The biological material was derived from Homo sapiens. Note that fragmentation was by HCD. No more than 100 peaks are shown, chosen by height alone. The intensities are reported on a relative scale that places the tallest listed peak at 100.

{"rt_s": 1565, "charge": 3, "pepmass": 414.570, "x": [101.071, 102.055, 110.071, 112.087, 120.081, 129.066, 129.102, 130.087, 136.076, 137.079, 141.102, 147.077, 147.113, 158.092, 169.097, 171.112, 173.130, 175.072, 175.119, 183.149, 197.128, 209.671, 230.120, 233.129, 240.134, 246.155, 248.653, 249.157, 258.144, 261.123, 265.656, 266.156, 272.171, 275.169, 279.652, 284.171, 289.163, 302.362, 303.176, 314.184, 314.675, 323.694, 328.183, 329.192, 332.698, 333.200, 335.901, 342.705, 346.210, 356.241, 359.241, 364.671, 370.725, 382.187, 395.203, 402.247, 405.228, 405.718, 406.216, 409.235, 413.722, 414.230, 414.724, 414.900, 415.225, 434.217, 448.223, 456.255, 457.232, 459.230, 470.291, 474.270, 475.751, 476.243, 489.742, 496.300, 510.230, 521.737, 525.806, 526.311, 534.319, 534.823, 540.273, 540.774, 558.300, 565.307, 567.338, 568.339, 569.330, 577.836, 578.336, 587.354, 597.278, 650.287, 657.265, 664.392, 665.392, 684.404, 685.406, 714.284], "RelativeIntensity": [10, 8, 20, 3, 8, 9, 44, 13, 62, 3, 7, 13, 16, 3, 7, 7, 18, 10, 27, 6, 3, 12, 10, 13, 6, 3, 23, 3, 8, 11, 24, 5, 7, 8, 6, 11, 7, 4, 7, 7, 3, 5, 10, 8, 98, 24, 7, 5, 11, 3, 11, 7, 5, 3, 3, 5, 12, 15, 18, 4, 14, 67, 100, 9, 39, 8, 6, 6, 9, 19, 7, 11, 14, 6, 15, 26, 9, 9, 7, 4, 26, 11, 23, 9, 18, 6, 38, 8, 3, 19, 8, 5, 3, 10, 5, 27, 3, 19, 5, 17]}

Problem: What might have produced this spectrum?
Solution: SSQRVPLQAQK
Confidence in the match: very strong

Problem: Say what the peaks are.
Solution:
- imm(Q), 101.071
- imm(R-17), 112.087
- y1-18, 129.102
- y1-17, 130.087
- a2, 147.077
- y1, 147.113
- b2, 175.072
- b4^2+, 230.120
- y2-17, 258.144
- y2, 275.169
- b5^2+, 279.652
- b6^2+, 328.183
- y6^2+, 342.705
- y3, 346.210
- y4-18, 456.255
- y4-17, 457.232
- b4, 459.230
- y8^2+, 470.291
- y4, 474.270
- b9-17^2+, 475.751
- y9-17^2+, 525.806
- y9-17^2+ isotope, 526.311
- y9^2+, 534.319
- y9^2+ isotope, 534.823
- b5, 558.300
- y10-17^2+, 569.330
- y10^2+, 577.836
- y10^2+ isotope, 578.336
- y5, 587.354
- y6, 684.404
- y6 isotope, 685.406